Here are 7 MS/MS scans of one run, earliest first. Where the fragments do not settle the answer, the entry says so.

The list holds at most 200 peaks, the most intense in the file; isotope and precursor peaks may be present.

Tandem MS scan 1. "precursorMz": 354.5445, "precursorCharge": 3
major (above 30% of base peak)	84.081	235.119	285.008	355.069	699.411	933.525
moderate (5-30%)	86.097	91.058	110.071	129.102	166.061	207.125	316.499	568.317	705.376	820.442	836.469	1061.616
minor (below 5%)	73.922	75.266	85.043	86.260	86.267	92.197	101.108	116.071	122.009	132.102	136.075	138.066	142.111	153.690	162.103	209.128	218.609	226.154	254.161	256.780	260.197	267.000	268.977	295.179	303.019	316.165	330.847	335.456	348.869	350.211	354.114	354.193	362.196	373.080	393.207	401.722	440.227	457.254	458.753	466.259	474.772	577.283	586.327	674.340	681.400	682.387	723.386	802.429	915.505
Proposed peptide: KPHPGERLK - 90%
Fragment annotation: 84.081: imm(K-NH3); 86.097: imm(L/I); 101.108: a1; 110.071: imm(H); 129.102: y1-H2O; 209.128: b2-NH3; 226.154: b2; 260.197: y2; 348.869: parent-NH3³⁺; 350.211: y6²⁺; 393.207: b7-NH3²⁺; 401.722: b7²⁺; 458.753: y8-NH3²⁺; 681.400: y6-H2O; 682.387: y6-NH3; 699.411: y6; 802.429: b7; 836.469: y7; 915.505: b8; 933.525: y8; 1061.616: parent

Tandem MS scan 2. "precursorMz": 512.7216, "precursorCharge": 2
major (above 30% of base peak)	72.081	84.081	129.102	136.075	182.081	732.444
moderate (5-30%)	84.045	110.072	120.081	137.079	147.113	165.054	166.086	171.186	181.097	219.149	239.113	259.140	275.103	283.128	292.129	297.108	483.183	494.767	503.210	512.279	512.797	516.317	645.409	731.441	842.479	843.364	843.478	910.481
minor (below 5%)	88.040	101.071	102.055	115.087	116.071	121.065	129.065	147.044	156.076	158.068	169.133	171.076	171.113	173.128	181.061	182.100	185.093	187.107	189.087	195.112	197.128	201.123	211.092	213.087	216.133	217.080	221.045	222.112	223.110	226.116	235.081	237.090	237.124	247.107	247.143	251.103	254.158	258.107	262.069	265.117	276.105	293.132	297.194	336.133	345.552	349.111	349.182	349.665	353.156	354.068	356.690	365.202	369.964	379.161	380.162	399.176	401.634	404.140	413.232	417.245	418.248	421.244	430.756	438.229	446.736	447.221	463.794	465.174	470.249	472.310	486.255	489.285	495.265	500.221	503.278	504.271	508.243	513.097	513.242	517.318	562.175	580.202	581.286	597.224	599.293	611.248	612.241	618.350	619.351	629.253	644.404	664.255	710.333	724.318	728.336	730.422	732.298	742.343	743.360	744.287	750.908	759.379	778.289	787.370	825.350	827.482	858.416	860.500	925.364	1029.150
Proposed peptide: VFNHTEDY - 80%
Fragment annotation: 72.081: imm(V); 84.045: imm(E-H2O); 88.040: imm(D); 102.055: imm(E); 110.072: imm(H); 120.081: imm(F); 136.075: imm(Y); 137.079: imm(Y) 13C; 182.081: y1; 219.149: a2; 247.143: b2; 297.108: y2; 353.156: internal NHT; 399.176: internal FNH; 483.183: internal HTED; 500.221: internal FNHT; 581.286: b5-H2O; 599.293: b5; 664.255: y5; 710.333: b6-H2O; 728.336: b6; 778.289: y6; 825.350: b7-H2O; 843.364: b7; 925.364: y7

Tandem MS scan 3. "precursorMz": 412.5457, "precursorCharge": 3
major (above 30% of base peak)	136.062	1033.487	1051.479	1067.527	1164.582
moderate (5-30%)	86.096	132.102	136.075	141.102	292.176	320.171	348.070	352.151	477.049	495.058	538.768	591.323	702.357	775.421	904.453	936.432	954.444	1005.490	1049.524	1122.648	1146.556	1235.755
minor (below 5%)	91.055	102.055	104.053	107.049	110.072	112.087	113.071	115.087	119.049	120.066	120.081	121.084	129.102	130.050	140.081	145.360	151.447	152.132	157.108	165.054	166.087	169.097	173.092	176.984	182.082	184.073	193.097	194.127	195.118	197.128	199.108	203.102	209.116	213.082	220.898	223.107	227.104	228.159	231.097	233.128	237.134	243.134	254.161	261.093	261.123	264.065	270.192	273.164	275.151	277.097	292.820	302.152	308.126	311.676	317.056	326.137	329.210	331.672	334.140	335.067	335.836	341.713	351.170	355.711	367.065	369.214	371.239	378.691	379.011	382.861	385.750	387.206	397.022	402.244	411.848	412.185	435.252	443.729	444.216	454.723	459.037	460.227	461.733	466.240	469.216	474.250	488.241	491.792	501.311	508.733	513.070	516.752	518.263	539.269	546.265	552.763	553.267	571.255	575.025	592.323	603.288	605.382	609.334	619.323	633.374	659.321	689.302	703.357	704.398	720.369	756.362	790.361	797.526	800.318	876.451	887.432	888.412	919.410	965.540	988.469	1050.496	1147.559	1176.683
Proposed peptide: APYERRAMEL - 95%
Fragment annotation: 86.096: imm(L/I); 102.055: imm(E); 104.053: imm(M); 112.087: imm(R-NH3); 132.102: y1; 136.075: imm(Y); 141.102: a2; 169.097: b2; 243.134: y2-H2O; 378.691: b6-NH3²⁺; 387.206: b6²⁺; 443.729: y7-H2O²⁺; 488.241: b8²⁺; 546.265: internal PYER; 552.763: b9²⁺; 553.267: b9²⁺ 13C; 619.323: y5; 775.421: y6; 887.432: y7-NH3; 1049.524: y8-H2O; 1050.496: y8-NH3; 1067.527: y8; 1164.582: y9

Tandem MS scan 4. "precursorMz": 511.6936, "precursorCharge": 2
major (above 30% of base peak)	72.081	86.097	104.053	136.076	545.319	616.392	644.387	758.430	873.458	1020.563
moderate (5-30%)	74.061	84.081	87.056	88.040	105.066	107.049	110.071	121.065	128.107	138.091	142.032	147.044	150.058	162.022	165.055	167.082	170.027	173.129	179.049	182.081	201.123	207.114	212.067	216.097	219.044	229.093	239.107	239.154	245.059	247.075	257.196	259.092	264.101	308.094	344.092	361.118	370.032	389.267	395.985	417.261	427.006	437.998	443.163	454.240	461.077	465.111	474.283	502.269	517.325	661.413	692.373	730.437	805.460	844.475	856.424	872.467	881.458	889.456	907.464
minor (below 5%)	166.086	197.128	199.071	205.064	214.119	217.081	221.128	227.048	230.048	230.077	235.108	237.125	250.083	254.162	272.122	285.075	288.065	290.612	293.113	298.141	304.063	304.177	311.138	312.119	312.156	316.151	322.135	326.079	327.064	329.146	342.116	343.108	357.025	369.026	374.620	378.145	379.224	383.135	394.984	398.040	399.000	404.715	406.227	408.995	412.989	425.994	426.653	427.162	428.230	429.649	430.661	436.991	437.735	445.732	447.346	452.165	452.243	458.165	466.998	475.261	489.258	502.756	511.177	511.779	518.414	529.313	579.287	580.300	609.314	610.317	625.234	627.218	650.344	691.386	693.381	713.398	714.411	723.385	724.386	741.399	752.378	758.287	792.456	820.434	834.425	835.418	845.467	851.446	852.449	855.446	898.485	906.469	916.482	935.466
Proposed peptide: unidentified
Several fragments fit a peptide of similar m/z: RFIGAVNNM, 2+, precursor 511.27. Ions: 150.058: y1; 264.101: y2; 304.177: b2; 378.145: y3; 417.261: b3; 474.283: b4; 545.319: b5; 644.387: b6; 758.430: b7

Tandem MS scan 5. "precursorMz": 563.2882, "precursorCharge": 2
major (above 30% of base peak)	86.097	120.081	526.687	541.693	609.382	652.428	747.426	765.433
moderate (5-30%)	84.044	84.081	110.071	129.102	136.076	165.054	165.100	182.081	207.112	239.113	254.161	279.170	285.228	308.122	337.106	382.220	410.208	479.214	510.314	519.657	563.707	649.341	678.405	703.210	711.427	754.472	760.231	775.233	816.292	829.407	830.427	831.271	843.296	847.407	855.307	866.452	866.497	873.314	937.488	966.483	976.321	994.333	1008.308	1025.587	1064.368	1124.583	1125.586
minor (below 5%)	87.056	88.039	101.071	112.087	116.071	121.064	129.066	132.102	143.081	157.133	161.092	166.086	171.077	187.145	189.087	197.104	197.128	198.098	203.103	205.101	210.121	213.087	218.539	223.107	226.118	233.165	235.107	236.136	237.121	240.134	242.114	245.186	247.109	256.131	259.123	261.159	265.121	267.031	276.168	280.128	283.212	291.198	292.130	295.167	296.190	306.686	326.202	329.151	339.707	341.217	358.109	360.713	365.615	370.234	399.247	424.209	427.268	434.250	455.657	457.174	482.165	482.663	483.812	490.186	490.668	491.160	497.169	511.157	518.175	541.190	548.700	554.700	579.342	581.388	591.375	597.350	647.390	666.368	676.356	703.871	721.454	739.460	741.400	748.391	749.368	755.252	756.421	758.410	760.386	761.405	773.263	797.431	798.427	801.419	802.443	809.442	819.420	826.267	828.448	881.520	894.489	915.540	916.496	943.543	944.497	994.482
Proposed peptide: not identified

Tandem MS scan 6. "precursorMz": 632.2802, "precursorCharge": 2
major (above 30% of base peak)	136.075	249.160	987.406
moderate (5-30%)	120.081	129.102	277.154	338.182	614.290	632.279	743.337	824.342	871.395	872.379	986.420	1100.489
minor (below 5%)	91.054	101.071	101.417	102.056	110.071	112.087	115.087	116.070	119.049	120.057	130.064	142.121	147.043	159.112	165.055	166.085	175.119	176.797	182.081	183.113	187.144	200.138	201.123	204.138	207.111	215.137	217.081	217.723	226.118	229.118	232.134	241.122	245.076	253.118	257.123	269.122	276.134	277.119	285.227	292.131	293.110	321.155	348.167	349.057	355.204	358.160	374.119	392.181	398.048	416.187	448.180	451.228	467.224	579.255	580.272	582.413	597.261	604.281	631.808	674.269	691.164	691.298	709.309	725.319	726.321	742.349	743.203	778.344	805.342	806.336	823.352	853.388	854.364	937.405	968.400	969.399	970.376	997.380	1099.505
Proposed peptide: unidentified

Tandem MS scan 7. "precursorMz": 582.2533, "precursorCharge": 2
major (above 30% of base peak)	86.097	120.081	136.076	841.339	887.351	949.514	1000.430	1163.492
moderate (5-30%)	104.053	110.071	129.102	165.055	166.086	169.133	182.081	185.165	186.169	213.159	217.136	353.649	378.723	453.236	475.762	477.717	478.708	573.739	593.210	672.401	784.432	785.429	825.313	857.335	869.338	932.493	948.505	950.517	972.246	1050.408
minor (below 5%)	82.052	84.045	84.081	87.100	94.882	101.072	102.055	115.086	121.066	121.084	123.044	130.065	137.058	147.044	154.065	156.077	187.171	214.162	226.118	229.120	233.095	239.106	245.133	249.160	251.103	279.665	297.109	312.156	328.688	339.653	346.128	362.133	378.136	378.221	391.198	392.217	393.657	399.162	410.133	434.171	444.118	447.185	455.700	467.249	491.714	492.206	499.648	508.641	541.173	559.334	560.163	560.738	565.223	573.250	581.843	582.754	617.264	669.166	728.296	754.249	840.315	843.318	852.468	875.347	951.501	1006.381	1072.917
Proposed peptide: unidentified

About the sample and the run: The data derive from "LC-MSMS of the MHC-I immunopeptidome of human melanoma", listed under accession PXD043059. Sample organism: Homo sapiens. Sample details: extract: MHC class I immunoprecipitated peptides. Was there a digestion step? No, the peptides were measured without protease treatment. Spectra were acquired on orbitrap.